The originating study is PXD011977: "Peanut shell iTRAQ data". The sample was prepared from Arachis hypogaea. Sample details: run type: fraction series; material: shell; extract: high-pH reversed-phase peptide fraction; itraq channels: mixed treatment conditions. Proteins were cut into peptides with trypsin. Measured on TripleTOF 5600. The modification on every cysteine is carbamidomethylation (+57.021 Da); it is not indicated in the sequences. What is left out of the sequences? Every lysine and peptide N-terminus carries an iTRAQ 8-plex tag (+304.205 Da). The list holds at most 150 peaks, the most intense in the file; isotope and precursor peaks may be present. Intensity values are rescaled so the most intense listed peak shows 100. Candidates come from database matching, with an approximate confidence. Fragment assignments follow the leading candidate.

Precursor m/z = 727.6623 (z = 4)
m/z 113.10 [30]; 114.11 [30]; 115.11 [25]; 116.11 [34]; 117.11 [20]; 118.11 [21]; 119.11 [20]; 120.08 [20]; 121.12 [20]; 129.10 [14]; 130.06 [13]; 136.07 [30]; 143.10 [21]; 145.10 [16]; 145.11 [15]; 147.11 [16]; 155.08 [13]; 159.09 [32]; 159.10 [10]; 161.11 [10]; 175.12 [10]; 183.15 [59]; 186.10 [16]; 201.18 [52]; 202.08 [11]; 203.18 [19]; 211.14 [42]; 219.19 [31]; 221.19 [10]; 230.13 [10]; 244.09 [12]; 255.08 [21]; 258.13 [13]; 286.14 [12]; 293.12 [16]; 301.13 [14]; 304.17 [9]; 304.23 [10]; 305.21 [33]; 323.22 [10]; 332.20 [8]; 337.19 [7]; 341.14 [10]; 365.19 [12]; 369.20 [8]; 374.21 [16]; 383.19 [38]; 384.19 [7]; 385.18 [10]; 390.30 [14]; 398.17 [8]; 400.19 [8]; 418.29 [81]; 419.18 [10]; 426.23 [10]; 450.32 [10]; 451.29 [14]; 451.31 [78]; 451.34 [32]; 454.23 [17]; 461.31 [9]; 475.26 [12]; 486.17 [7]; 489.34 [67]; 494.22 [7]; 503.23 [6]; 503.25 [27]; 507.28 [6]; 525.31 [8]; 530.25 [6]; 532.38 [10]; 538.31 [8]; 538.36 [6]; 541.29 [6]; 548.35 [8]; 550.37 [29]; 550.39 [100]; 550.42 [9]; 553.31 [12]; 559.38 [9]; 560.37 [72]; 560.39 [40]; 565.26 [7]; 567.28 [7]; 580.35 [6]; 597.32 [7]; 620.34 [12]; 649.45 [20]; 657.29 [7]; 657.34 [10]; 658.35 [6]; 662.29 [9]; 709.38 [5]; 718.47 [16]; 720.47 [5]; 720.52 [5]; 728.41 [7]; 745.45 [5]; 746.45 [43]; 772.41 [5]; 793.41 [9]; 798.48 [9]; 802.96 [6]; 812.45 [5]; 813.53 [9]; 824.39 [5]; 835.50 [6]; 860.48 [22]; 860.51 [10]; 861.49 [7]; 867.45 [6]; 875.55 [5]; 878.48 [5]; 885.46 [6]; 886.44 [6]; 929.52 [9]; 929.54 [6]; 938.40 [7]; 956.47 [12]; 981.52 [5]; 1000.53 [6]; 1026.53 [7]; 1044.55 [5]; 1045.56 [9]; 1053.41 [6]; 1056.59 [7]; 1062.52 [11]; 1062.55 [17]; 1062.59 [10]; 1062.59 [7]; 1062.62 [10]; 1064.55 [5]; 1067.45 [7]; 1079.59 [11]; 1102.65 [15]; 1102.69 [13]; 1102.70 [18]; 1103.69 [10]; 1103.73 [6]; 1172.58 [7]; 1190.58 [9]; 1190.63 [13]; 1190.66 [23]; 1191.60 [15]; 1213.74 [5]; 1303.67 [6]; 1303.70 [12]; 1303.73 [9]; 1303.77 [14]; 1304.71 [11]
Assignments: 113.10 [tag reporter], 114.11 [tag reporter], 115.11 [tag reporter], 116.11 [tag reporter], 117.11 [tag reporter], 118.11 [tag reporter], 119.11 [tag reporter], 121.12 [tag reporter], 159.09 [W immonium], 286.14 [int(GLD)], 305.21 [cleaved tag], 374.21 [int(PIY)], 390.30 [a1], 418.29 [b1], 451.31 [y1], 489.34 [b2], 532.38 [a3], 550.39 [y2], 560.37 [b3], 649.45 [y3], 746.45 [b4], 802.96 [y12^2+], 860.48 [b5], 929.52 [b6-H2O], 1044.55 [b7-H2O], 1062.55 [b7], 1102.69 [y8], 1103.69 [y8 iso1], 1172.58 [b8-H2O], 1190.63 [b8], 1303.70 [b9], 1304.71 [b9 iso1]
Ranked matches:
1) IAAWNSDQLPIYEPGLDAVVK, 0.99
Modified residues: only the fixed ones; Chemical formula: C120[13C]14H211N31[15N]2O38; Calculated monoisotopic mass: 2906.6003 Da; Error: +6.8 ppm; Matched intensity: 39%; Cleavages seen: 12 of 20; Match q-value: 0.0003